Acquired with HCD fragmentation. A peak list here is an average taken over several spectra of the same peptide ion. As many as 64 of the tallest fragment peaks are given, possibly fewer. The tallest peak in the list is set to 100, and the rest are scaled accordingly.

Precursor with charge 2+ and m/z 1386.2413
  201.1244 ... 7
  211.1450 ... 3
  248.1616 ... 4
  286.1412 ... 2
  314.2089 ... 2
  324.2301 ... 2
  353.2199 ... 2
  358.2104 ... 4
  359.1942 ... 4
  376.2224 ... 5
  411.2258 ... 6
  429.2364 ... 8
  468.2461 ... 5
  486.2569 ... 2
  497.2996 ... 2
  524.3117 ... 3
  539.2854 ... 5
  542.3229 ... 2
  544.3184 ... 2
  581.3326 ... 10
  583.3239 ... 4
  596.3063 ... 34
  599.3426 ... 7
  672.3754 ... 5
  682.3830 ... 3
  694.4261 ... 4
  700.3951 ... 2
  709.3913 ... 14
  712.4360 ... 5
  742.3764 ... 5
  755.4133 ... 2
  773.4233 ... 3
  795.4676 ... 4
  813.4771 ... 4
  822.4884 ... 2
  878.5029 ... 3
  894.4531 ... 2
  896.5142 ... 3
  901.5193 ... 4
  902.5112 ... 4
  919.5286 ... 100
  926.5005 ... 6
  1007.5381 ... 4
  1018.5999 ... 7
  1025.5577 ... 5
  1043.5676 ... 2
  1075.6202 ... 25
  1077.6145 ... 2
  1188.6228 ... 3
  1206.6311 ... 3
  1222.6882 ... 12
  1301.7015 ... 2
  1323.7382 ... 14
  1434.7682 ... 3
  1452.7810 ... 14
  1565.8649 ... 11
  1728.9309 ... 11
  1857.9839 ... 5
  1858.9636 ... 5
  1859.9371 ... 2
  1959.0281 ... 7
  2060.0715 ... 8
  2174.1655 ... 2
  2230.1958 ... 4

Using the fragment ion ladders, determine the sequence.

The precursor at m/z 1386.2413, charge 2+, has a neutral mass of 2770.468 Da.

y-ion series, C-terminus onward, starting at 19.018 (water plus a proton):
y2 248.1616: +229.1438 = maybe K + T; order not shown
y3 376.2224: +128.0608 = Q
y4 539.2854: +163.0630 = Y
y5 596.3063: +57.0209 = G
y6 709.3913: +113.0850 = L/I
y8 919.5286: +210.1373 = maybe L/I + P; order not shown
y9 1018.5999: +99.0713 = V
y10 1075.6202: +57.0203 = G
y11 1222.6882: +147.0680 = F
y12 1323.7382: +101.0500 = T
y13 1452.7810: +129.0428 = E
y14 1565.8649: +113.0839 = L/I
y15 1728.9309: +163.0660 = Y
y16 1857.9839: +129.0530 = E
y17 1959.0281: +101.0442 = T
y18 2060.0715: +101.0434 = T
Last y -> MH+ (whole peptide): 711.40 = a stretch that the mass alone does not identify

b fragments, read from the N-terminus, starting with one proton (1.007):
b2 201.1244: +200.1171 = maybe L/I + S, or T + V; order not shown
b3 314.2089: +113.0845 = L/I
b4 429.2364: +115.0275 = D
b5 542.3229: +113.0865 = L/I
b6 599.3426: +57.0197 = G
b8 813.4771: +214.1345 = maybe L/I + T; order not shown
b10 1043.5676: +230.0905 = maybe E + T, or M + V; order not shown
b11 1206.6311: +163.0635 = Y

The complement of y 2060.0715 lies 113.07 from b 599.3426: L/I

What the steps support is [200.1171]LDLGLTTEYLETFGV[210.1373]LGYQ[229.1438]; they leave the rest open. Leu and Ile weigh the same, so both are written L.

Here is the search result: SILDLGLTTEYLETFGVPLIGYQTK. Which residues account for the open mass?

SI weighs 200.116, for the gap of 200.1171.
PL weighs 210.137, for the gap of 210.1373.
TK weighs 229.143, for the gap of 229.1438.
Calculated mass 2770.468 Da; observed 2770.468 Da.

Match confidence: secure
Explained peaks: 919.5286 y_8; 596.3063 y_5; 1075.6202 y_10; 1323.7382 y_12; 709.3913 y_6; 1452.7810 y_13; 1222.6882 y_11; 1728.9309 y_15; 1565.8649 y_14; 581.3326 b_6-H2O; 429.2364 b_4; 2060.0715 y_18; 599.3426 b_6; 201.1244 b_2; 1959.0281 y_17; 1018.5999 y_9; 411.2258 b_4-H2O; 539.2854 y_4; 1857.9839 y_16; 376.2224 y_3; 1858.9636 y_16 13C; 672.3754 internal PLIGYQ; 1025.5577 b_10-H2O; 901.5193 y_8-H2O; 248.1616 y_2; 902.5112 y_8-NH3; 795.4676 b_8-H2O; 813.4771 b_8; 359.1942 y_3-NH3; 358.2104 y_3-H2O; 1188.6228 b_11-H2O; 524.3117 b_5-H2O; 1206.6311 b_11; 211.1450 internal PL; 1434.7682 y_13-H2O; 896.5142 b_9-H2O; 1043.5676 b_10; 542.3229 b_5; 544.3184 internal PLIGY; 286.1412 internal DLG; 1859.9371 y_16 13C2; 1301.7015 b_12-H2O; 314.2089 b_3; 324.2301 internal PLI